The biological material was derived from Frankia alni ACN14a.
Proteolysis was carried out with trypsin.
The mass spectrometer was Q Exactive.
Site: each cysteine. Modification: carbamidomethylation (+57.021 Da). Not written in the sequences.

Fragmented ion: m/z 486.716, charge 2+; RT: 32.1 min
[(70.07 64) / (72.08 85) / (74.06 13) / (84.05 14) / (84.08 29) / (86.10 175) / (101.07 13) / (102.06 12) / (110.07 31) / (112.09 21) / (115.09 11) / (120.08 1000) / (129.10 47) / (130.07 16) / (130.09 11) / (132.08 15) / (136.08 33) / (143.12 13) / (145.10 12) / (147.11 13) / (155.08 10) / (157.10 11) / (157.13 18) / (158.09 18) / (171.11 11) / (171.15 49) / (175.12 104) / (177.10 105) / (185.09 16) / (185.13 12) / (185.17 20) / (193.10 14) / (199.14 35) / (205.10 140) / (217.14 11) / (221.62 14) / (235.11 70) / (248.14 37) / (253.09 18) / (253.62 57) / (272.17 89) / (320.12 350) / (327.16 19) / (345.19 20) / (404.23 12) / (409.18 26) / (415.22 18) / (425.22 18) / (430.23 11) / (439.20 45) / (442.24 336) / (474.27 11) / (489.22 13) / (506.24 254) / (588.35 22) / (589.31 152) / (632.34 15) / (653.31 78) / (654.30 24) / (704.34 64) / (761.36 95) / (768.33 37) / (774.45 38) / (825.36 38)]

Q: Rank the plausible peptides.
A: FGDFPSM(+15.99)R (0.99)

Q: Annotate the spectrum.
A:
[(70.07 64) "imm(P)" / (72.08 85) "?" / (74.06 13) "?" / (84.05 14) "?" / (84.08 29) "?" / (86.10 175) "?" / (101.07 13) "?" / (102.06 12) "?" / (110.07 31) "?" / (112.09 21) "imm(R-NH3)" / (115.09 11) "?" / (120.08 1000) "imm(F)" / (129.10 47) "?" / (130.07 16) "?" / (130.09 11) "?" / (132.08 15) "?" / (136.08 33) "?" / (143.12 13) "?" / (145.10 12) "?" / (147.11 13) "?" / (155.08 10) "?" / (157.10 11) "internal PS-CO" / (157.13 18) "?" / (158.09 18) "y1-NH3" / (171.11 11) "?" / (171.15 49) "?" / (175.12 104) "y1" / (177.10 105) "a2" / (185.09 16) "internal PS" / (185.13 12) "?" / (185.17 20) "?" / (193.10 14) "?" / (199.14 35) "?" / (205.10 140) "b2" / (217.14 11) "?" / (221.62 14) "y4-CH4SO^2" / (235.11 70) "?" / (248.14 37) "?" / (253.09 18) "?" / (253.62 57) "y4^2" / (272.17 89) "?" / (320.12 350) "b3" / (327.16 19) "y5^2" / (345.19 20) "?" / (404.23 12) "?" / (409.18 26) "y3" / (415.22 18) "?" / (425.22 18) "?" / (430.23 11) "?" / (439.20 45) "?" / (442.24 336) "y4-CH4SO" / (474.27 11) "?" / (489.22 13) "y4-NH3" / (506.24 254) "y4" / (588.35 22) "?" / (589.31 152) "y5-CH4SO" / (632.34 15) "?" / (653.31 78) "y5" / (654.30 24) "?" / (704.34 64) "y6-CH4SO" / (761.36 95) "y7-CH4SO" / (768.33 37) "y6" / (774.45 38) "?" / (825.36 38) "y7"]

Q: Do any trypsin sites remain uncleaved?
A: Missed sites: 0.